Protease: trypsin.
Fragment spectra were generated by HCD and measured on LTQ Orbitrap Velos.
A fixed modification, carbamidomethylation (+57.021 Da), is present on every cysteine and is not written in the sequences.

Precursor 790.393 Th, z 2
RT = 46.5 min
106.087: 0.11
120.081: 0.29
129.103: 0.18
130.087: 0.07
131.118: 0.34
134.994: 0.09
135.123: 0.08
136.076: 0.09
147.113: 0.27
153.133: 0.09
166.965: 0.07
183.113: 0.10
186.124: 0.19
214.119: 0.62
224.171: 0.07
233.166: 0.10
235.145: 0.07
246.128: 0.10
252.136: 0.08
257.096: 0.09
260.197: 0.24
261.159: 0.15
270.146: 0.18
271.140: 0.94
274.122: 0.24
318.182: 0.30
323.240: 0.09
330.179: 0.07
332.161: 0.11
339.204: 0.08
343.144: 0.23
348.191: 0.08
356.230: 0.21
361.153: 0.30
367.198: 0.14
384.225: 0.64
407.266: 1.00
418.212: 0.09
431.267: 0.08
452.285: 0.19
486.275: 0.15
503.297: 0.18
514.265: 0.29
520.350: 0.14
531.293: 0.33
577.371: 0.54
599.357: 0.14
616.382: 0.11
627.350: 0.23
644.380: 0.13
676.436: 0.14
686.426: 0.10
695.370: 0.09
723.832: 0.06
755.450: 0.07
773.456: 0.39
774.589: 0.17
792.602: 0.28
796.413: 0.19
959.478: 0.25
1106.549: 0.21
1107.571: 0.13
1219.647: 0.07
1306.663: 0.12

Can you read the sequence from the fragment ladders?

In neutral form, the 2+ precursor at m/z 790.393 has a mass of 1578.771 Da.

In the y series, reading runs from the C-terminus and begins at water plus a proton (19.018):
y1 153.133: +134.115 = K(+6.02)
y2 224.171: +71.038 = A
y3 323.240: +99.069 = V
y4 452.285: +129.045 = E
y6 695.370: +243.085 = perhaps D + Q, or E + N, or G + W (order unknown)
y7 796.413: +101.043 = T
y8 959.478: +163.065 = Y
y9 1106.549: +147.071 = F
y10 1219.647: +113.098 = L/I
y11 1306.663: +87.016 = S
Taking the last y ion from MH+ leaves 273.12 = perhaps C(+57.02) + L/I, or S + W (order unknown)

b ladder (N-terminus first), start = proton (1.007):
b2 274.122: +273.115 = perhaps C(+57.02) + L/I, or S + W (order unknown)
b3 361.153: +87.031 = S

The steps fix <273.115>SLFYT<243.085>EVAK[Label:13C(6)], where a mass stands for residues that they leave open. L = Leu or Ile.

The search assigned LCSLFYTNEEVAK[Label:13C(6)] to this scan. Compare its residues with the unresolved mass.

273.115 Da is LC[Carbamidomethyl], whose residues add up to 273.115.
243.085 Da is NE, whose residues add up to 243.086.
Its calculated mass is 1578.770 Da, and the precursor gives 1578.771.

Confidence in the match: 99%
Peaks accounted for: 120.081: imm F, 135.123: y1-H2O, 136.076: imm Y, 153.133: y1, 224.171: y2, 246.128: a2, 274.122: b2, 323.240: y3, 343.144: b3-H2O, 348.191: y6^2, 361.153: b3, 452.285: y4, 695.370: y6, 796.413: y7, 959.478: y8, 1106.549: y9, 1219.647: y10, 1306.663: y11